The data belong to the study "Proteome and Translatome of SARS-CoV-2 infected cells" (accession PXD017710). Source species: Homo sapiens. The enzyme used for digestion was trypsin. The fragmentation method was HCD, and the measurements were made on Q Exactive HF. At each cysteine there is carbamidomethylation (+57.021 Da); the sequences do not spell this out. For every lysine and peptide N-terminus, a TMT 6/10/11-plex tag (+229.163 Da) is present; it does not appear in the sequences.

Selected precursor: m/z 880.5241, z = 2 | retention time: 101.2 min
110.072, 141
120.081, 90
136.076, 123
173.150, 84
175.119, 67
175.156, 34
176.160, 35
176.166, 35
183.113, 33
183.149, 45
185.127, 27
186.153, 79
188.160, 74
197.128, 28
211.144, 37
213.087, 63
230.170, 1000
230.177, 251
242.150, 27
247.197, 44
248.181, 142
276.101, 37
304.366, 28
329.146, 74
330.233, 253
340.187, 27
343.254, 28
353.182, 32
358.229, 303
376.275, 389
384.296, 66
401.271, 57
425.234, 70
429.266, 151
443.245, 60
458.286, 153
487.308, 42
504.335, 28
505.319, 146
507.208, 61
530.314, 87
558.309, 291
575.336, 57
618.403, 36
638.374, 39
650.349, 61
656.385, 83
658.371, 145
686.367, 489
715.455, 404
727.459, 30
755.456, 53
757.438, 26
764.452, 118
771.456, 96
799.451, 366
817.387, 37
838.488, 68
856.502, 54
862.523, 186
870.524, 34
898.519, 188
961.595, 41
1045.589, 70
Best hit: QAEQLVFPLEK (confidence 0.99)
Modified residues: only the fixed ones
Intensity explained: 67%
Bonds covered: 10 of 10
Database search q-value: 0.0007
Marked peaks:
110.072, 141 unassigned
120.081, 90 immonium F
136.076, 123 unassigned
173.150, 84 unassigned
175.119, 67 unassigned
175.156, 34 unassigned
176.160, 35 unassigned
176.166, 35 unassigned
183.113, 33 unassigned
183.149, 45 PL-CO internal
185.127, 27 unassigned
186.153, 79 unassigned
188.160, 74 unassigned
197.128, 28 unassigned
211.144, 37 PL internal
213.087, 63 unassigned
230.170, 1000 tag ion
230.177, 251 unassigned
242.150, 27 QL internal
247.197, 44 unassigned
248.181, 142 unassigned
276.101, 37 unassigned
304.366, 28 unassigned
329.146, 74 AEQ internal
330.233, 253 a1
340.187, 27 PLE internal
343.254, 28 unassigned
353.182, 32 unassigned
358.229, 303 b1
376.275, 389 y1
384.296, 66 unassigned
401.271, 57 a2
425.234, 70 unassigned
429.266, 151 b2
443.245, 60 unassigned
458.286, 153 unassigned
487.308, 42 y2-H2O
504.335, 28 unassigned
505.319, 146 y2
507.208, 61 unassigned
530.314, 87 a3
558.309, 291 b3
575.336, 57 unassigned
618.403, 36 y3
638.374, 39 unassigned
650.349, 61 unassigned
656.385, 83 unassigned
658.371, 145 a4
686.367, 489 b4
715.455, 404 y4
727.459, 30 unassigned
755.456, 53 unassigned
757.438, 26 unassigned
764.452, 118 unassigned
771.456, 96 a5
799.451, 366 b5
817.387, 37 unassigned
838.488, 68 unassigned
856.502, 54 unassigned
862.523, 186 y5
870.524, 34 a6
898.519, 188 b6
961.595, 41 y6
1045.589, 70 b7